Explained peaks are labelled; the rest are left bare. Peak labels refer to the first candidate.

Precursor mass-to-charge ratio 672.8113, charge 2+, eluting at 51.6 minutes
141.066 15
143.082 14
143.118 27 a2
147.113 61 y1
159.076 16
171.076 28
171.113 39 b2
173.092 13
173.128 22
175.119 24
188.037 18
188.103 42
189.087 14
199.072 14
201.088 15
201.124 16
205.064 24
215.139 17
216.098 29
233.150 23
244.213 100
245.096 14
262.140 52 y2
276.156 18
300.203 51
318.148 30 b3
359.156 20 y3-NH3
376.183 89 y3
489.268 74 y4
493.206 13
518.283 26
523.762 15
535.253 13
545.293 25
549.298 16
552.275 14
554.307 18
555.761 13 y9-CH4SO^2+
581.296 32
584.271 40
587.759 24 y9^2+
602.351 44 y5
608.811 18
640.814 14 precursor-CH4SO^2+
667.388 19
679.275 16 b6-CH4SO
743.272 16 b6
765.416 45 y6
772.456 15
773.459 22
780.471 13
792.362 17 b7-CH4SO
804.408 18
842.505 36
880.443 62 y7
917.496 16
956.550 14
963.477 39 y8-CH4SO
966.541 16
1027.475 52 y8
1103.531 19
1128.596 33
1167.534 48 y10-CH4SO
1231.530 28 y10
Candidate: IGM[Oxidation]M[Oxidation]DYLLNDK
Confidence: firm
Could also be: none close
Modifications: oxidation on M3 and oxidation on M4
Molecular formula: C57H93N13O20S2
Calculated monoisotopic mass: 1343.6101 Da
Share of listed intensity explained: 45%
Cleavages seen: 10 of 10
From protein: UDP-glucose:glycoprotein glucosyltransferase, putative (EHI_015280, C4M0W6)
Protein's organism: Entamoeba histolytica
Order not shown by the fragments: none

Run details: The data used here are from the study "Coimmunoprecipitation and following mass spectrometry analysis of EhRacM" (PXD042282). Organism of origin: Entamoeba histolytica HM-1:IMSS. The study asks which proteins bind the Rho small GTPase EhRacM, a negative regulator of macropinocytosis in Entamoeba histolytica. HA-tagged EhRacM and an empty HA vector (mock) were expressed in trophozoites, crosslinked, and immunoprecipitated with anti-HA. Three independent co-IP pairs were analysed by shotgun proteomics. The proteins were cleaved with trypsin. Instrument for these spectra: Orbitrap Fusion Lumos.